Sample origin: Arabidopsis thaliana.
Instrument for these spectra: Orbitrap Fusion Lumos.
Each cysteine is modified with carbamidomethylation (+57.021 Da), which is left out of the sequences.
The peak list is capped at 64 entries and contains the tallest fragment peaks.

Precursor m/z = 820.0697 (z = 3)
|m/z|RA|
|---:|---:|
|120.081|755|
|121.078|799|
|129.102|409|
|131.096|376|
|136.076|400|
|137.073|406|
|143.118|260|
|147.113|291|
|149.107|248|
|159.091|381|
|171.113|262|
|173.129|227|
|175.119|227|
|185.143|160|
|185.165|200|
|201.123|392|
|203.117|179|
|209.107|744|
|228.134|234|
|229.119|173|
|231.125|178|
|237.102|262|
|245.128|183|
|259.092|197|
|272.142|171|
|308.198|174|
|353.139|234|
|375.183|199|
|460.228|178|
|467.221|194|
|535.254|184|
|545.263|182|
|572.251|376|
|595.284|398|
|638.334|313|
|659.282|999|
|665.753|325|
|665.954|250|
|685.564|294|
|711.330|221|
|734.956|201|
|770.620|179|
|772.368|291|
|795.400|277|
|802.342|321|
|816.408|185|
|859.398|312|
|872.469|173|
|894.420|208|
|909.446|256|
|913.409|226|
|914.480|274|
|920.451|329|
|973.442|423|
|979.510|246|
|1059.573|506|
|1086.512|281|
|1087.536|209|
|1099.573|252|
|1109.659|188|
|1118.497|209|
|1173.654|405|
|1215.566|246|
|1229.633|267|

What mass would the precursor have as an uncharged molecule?
It comes to 2457.187 Da, via (m/z − 1.00728) × 3.

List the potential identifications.
GSPPLWYITVEELNSLSSYM(ox)R (prob. 99%)

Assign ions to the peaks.
y1 at 175.119 | y4 at 572.251 | y5 at 659.282 | y6 at 772.368 | y7 at 859.398 | y8 at 973.442 | y10 at 1215.566 | b6 at 638.334 | b8 at 914.480 | y5-CH4SO at 595.284 | y7-CH4SO at 795.400 | y8-CH4SO at 909.446 | y9-NH3++ at 535.254 | PPL internal at 308.198 | SLSS internal at 375.183 | imm Y at 136.076 | imm W at 159.091